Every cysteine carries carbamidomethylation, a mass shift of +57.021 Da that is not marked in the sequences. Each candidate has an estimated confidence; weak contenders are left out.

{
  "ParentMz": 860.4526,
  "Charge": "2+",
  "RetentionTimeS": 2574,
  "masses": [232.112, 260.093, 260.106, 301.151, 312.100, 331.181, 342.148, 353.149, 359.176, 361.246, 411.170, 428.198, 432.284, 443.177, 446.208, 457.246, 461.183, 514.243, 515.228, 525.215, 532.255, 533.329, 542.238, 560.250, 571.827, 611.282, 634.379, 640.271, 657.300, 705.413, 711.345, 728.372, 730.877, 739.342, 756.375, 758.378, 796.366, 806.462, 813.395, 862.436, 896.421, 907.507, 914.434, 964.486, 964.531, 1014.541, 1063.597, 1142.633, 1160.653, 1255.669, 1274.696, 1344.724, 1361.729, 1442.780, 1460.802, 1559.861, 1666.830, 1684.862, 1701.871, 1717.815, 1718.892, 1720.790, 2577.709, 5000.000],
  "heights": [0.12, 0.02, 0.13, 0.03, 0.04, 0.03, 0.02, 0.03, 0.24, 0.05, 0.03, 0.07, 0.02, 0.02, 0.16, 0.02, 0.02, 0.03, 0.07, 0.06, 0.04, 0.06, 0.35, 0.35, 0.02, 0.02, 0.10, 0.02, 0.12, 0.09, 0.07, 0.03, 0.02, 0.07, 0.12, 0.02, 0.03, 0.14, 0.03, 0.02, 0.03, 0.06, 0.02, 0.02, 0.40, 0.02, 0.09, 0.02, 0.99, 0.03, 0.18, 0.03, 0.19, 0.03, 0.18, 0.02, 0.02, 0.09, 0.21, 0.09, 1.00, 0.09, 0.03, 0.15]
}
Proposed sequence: CVVSNPVGTTATTATLK
Certainty: confident, 99%
Modifications: only the fixed ones | Bond coverage: 14 of 16 | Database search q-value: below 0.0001 | Residues whose order the peaks leave open: T15-K17
Matched peaks: 232.112 (a2) | 260.106 (b2) | 301.151 (int. VSN) | 331.181 (a3) | 359.176 (b3) | 361.246 (y3) | 428.198 (b4-H2O) | 432.284 (y4) | 446.208 (b4) | 532.255 (a5) | 533.329 (y5) | 542.238 (b5-H2O) | 560.250 (b5) | 571.827 (y12-H2O^2) | 634.379 (y6) | 640.271 (b6-NH3) | 657.300 (b6) | 705.413 (y7) | 728.372 (a7) | 739.342 (b7-NH3) | 756.375 (b7) | 796.366 (b8-NH3) | 806.462 (y8) | 813.395 (b8) | 896.421 (b9-H2O) | 907.507 (y9) | 914.434 (b9) | 964.531 (y10) | 1063.597 (y11) | 1142.633 (y12-H2O) | 1160.653 (y12) | 1274.696 (y13) | 1361.729 (y14) | 1442.780 (y15-H2O) | 1460.802 (y15) | 1559.861 (y16)

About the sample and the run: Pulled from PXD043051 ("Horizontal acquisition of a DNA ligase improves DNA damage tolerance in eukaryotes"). Material from Adineta vaga was analysed. Sample details: material: whole animal soluble protein extract. Digestion protease: trypsin. Instrument = timsTOF Pro.